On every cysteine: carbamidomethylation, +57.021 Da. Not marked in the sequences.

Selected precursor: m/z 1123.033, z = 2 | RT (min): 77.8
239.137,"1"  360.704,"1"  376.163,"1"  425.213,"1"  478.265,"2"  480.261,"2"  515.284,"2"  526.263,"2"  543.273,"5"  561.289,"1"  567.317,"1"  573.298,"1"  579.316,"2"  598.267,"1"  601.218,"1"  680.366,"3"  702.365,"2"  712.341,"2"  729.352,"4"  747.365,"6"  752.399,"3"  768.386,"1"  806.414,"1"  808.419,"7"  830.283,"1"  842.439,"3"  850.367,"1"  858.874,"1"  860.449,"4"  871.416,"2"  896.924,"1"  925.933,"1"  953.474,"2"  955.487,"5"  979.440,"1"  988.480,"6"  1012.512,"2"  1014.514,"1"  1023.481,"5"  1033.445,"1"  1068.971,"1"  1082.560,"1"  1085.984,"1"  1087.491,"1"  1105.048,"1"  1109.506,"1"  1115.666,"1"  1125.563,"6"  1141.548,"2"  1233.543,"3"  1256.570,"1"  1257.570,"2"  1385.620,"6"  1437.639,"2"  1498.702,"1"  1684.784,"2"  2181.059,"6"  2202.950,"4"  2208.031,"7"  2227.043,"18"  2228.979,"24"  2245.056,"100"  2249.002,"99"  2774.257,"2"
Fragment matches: y4 478.27, y5 579.32, y6 680.37, y8 808.42, y9 955.49, y10 1012.51, y11 1141.55, y12 1256.57, y13 1385.62, y14 1498.70, y15 1684.78, b6 561.29, b7 747.37, b8 860.45, b11 1233.54, b13 1437.64, b6-18 543.27, b7-18 729.35, b8-18 842.44, p 2245.06, y12 13C 1257.57
Best match: LSATSTWLEDEGFGATTAM[Oxidation]LK
Estimated confidence: 0.99
Modifications: oxidation on M19 | Elemental formula: C98H153N23O35S | Bond coverage: 11 of 20 | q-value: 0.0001 | From protein: Hypoxia up-regulated protein 1 (HYOU1, A0A3Q1MJM1) | Protein positions: 822-842 | Stretches of unproven order: L1-T6, G14-A15, A18-K21

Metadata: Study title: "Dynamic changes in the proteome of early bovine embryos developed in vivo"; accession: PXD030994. Taxon: Bos taurus. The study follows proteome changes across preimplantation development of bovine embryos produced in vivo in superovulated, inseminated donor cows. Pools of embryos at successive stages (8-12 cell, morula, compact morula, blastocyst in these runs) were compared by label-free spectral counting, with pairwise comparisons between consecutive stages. Sample details: strain: Holstein (donor dams); material: pooled embryos; setting: developed in vivo; time: blastocyst. The proteins had been digested by trypsin. Instrument used: timsTOF Pro.